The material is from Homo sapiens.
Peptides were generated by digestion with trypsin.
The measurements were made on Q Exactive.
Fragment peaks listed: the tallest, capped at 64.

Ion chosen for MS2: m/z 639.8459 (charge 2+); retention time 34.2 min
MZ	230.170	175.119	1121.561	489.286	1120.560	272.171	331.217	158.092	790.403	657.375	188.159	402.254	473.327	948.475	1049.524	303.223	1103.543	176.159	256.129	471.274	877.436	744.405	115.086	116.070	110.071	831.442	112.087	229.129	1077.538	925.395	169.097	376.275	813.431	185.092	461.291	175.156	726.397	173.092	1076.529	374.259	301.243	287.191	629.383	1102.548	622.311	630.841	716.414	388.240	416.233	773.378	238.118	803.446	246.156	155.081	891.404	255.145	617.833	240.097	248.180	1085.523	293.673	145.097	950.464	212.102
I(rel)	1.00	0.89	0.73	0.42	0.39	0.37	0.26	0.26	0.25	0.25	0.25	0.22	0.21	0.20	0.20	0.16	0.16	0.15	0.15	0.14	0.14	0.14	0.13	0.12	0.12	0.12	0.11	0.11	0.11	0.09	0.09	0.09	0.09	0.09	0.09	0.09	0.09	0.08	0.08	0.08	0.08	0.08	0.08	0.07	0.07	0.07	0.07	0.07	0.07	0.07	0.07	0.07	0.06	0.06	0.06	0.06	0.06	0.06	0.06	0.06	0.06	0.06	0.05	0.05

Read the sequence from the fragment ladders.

The precursor m/z of 639.8459 at charge 2+ translates to a neutral mass of 1277.677 Da.

Beginning at water plus a proton (19.018), read the y ions from the C-terminus:
y1 175.119: +156.101 = R
y2 246.156: +71.037 = A
y ion 622.311: +376.155 = a stretch of undetermined residues
y ion 790.403: +168.092 = possibly A + P (order not shown)
y ion 877.436: +87.033 = S
y ion 948.475: +71.039 = A
Whole peptide (MH+) minus the last y ion: 330.21 = T with the terminal +229.16

Reading the b ions from the N-terminus, with a proton (1.007) as the start:
b1 331.217: +330.210 = T with the terminal +229.16
b2 402.254: +71.037 = A
b3 489.286: +87.032 = S
b5 657.375: +168.089 = possibly A + P (order not shown)
b6 744.405: +87.030 = S
b7 831.442: +87.037 = S

From b 831.442, y 246.156 and the neutral mass: 202.09 = possibly A + M, or T + T (order not shown)

These singly charged ions give only part of the sequence: [+229.1629]-TAS<gap 168.089>SS<gap 202.09>AR.

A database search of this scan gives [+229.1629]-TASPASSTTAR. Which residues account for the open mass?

- PA: calculated 168.090, observed 168.089
- TT: calculated 202.095, observed 202.09
Peptide mass: 1277.678 Da (calculated).

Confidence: almost certain
Peaks accounted for:
| m/z | ion |
|---|---|
| 175.119 | y1 |
| 246.156 | y2 |
| 622.311 | y6 |
| 790.403 | y8 |
| 877.436 | y9 |
| 948.475 | y10 |
| 331.217 | b1 |
| 402.254 | b2 |
| 489.286 | b3 |
| 657.375 | b5 |
| 744.405 | b6 |
| 831.442 | b7 |
| 158.092 | y1-NH3 |
| 229.129 | y2-NH3 |
| 773.378 | y8-NH3 |
| 471.274 | b3-H2O |
| 726.397 | b6-H2O |
| 813.431 | b7-H2O |
| 303.223 | a1 |
| 374.259 | a2 |
| 461.291 | a3 |
| 629.383 | a5 |
| 716.414 | a6 |
| 803.446 | a7 |
| 630.841 | precursor-H2O 2+ |
| 145.097 | internal TA-CO |
| 155.081 | internal TA-H2O |
| 169.097 | internal PA |
| 173.092 | internal TA |
| 185.092 | internal SP |
| 238.118 | internal ASP-H2O |
| 256.129 | internal ASP |
| 112.087 | imm. R-NH3 |
| 230.170 | tag ion |